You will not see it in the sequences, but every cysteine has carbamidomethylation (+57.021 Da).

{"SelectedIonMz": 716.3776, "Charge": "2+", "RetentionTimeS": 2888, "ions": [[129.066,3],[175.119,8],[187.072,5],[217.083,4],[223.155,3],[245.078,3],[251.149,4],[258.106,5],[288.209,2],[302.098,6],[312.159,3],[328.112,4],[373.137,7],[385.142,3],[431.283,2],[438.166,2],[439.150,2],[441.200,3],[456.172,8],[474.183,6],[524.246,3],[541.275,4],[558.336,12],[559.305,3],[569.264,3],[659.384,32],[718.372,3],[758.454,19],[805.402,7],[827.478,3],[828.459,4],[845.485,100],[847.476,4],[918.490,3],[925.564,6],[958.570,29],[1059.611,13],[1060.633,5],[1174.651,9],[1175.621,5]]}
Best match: AGEDTISVTGNVLR
Match confidence: confident, 99%
Competing matches: n/a
PTMs: none
Monoisotopic mass: 1430.7365 Da
Mass error: +2.9 ppm
Bond coverage: 9 of 13
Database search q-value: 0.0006
Residues the ladder does not order: A1-G2, G10-L13
Assigned peaks: b(2) = 129.07, y(1) = 175.12, internal GE = 187.07, internal DT = 217.08, internal ED = 245.08, b(3) = 258.11, internal GED = 302.10, b(4) = 373.14, b(5)-H2O = 456.17, b(5) = 474.18, y(5) = 558.34, y(6) = 659.38, y(7) = 758.45, y(8)-H2O = 827.48, y(8)-NH3 = 828.46, y(8) = 845.49, y(9) = 958.57, y(10) = 1059.61, y(11) = 1174.65

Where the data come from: Recorded for this sample: organism: Paraescarpia echinospica with endosymbiont; material: trophosome; setting: deep-sea cold seep. Digest: trypsin. Run on LTQ Orbitrap.